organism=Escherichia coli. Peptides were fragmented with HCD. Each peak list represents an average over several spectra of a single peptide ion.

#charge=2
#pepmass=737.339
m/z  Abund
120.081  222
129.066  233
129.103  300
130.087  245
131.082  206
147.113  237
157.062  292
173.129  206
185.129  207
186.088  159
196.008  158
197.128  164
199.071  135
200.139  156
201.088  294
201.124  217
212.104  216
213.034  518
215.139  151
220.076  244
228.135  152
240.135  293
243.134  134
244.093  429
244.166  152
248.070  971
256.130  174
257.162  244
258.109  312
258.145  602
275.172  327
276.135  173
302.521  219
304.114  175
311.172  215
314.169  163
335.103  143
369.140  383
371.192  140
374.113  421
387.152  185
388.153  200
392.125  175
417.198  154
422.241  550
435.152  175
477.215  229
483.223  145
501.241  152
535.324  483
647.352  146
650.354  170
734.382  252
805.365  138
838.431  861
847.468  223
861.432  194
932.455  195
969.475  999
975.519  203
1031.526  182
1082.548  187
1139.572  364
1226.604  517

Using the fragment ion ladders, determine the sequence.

Taking the precursor at m/z 737.339 with its charge of 2+, we get a neutral mass of 1472.663 Da.

y-ion ladder, read starting at the C-terminus, from H2O plus a proton (19.018):
y1 147.113: +128.095 = K
y2 275.172: +128.059 = Q
y3 422.241: +147.069 = F
y4 535.324: +113.083 = L/I
y5 650.354: +115.030 = D
y7 838.431: +188.077 = a gap that may be G + M, or S + T (this step gives no order)
y8 969.475: +131.044 = M
y9 1082.548: +113.073 = L/I
y10 1139.572: +57.024 = G
y11 1226.604: +87.032 = S
Gap from the last y ion to MH+: 247.07 = residues left unassigned

Reading the b ions from the N-terminus, with a proton (1.007) as the start:
b? 248.070: +247.063 = residues left unassigned
b? 335.103: +87.033 = S
b? 392.125: +57.022 = G

So far the sequence reads <gap 247.063>SGLM<gap 188.077>DLFQK, with masses in place of the unread parts. Mass does not tell L from I, so L stands for either.

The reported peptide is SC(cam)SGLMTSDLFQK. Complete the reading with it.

Gap 247.063 -> SC(cam) (247.063)
Gap 188.077 -> TS (188.080)
Its calculated mass is 1472.664 Da, and the precursor gives 1472.663.

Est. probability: 99%
Fragment matches:
mz,ion
969.475,y_8
248.070,b_2
838.431,y_7
258.145,y_2-NH3
422.241,y_3
1226.604,y_11
535.324,y_4
374.113,b_4-H2O
1139.572,y_10
275.172,y_2
129.103,y_1-H2O
130.087,y_1-NH3
220.076,a_2
257.162,y_2-H2O
147.113,y_1
120.081,F immonium
1082.548,y_9
435.152,internal MTSD
304.114,internal TSD
392.125,b_4
276.135,internal FQ
650.354,y_5
417.198,internal TSDL
335.103,b_3